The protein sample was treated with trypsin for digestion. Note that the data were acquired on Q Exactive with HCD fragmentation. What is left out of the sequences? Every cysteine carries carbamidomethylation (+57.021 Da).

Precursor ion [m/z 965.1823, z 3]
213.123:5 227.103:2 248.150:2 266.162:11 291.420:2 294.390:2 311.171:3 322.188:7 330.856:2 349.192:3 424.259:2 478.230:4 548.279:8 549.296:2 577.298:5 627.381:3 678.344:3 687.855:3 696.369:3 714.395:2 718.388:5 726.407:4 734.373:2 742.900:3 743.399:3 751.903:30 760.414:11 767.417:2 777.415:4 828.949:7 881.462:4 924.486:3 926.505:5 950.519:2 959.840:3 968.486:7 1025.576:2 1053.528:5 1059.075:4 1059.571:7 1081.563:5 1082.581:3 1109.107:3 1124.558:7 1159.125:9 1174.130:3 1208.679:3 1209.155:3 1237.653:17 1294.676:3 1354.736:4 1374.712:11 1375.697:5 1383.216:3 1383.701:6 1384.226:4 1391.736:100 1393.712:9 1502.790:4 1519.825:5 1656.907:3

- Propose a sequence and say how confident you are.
  KGYEVTVFEALHKPGGVLSYGIPEFR (prob. 0.99)

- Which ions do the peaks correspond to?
  227.103 (int. PE) | 266.162 (int. HK) | 311.171 (int. PGGV) | 322.188 (y2) | 349.192 (b3) | 424.259 (int. PGGVL) | 478.230 (b4) | 548.279 (y4) | 577.298 (b5) | 678.344 (b6) | 687.855 (b12++) | 696.369 (y13++) | 718.388 (y6) | 742.900 (b13-H2O++) | 743.399 (b13-NH3++) | 751.903 (b13++) | 760.414 (y14++) | 777.415 (b7) | 828.949 (b15++) | 881.462 (y7) | 924.486 (b8) | 968.486 (y8) | 1053.528 (b9) | 1059.075 (y19++) | 1059.571 (y19++ M+1) | 1081.563 (y9) | 1124.558 (b10) | 1159.125 (y21++) | 1237.653 (b11) | 1294.676 (y12) | 1374.712 (b12) | 1383.216 (y25++) | 1391.736 (y13) | 1502.790 (b13) | 1519.825 (y14) | 1656.907 (b15)

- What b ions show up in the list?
  b3, b4, b5, b6, b7, b8, b9, b10, b11, b12, b13 and b15.

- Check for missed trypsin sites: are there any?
  1 altogether: after K1.

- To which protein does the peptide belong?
  Glutamate synthase (NADPH), homotetrameric (gltA, B0MGB5, Anaerostipes caccae), residues 162 to 187.

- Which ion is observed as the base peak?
  m/z 1391.736 is labelled y13, which refers to the last 13 residues (PGGVLSYGIPEFR), charge 1+.